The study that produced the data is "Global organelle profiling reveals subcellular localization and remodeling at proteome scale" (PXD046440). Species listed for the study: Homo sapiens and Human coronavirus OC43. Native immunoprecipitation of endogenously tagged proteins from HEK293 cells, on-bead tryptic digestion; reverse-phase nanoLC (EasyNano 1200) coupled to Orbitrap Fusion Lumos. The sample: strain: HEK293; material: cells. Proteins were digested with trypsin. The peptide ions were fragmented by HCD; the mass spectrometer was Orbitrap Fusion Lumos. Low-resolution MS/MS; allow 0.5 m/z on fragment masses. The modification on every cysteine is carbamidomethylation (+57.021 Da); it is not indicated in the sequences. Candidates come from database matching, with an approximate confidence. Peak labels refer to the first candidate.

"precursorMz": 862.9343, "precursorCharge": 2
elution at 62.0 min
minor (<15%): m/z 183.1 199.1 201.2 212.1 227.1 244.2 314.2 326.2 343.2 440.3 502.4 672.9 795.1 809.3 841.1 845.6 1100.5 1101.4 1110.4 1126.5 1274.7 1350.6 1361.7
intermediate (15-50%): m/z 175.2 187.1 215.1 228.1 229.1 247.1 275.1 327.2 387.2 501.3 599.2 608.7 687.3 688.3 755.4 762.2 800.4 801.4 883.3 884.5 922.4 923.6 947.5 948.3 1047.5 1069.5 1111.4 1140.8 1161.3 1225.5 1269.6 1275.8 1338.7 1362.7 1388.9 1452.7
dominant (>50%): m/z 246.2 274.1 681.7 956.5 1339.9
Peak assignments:
* 175.2 = y1
* 246.2 = a2
* 274.1 = y2 or b2
* 387.2 = y3 or b3
* 501.3 = y4 or b4
* 687.3 = y5
* 800.4 = y6
* 947.5 = y7
* 1110.4 = y8
* 1338.7 = y10 or b10
Top hit: CLLNNYM[Oxidation]IWNLVR [near certain]
Mods: oxidation on M7
Calculated monoisotopic mass: 1723.8538 Da
Explained intensity: 26%
Cleavages seen: 5 of 12
Source protein: Endothelin-converting enzyme 1 (ECE1, P42892)
Neutral mass: 1723.854 Da
Residues whose order the peaks leave open: C1-N5, W9-V12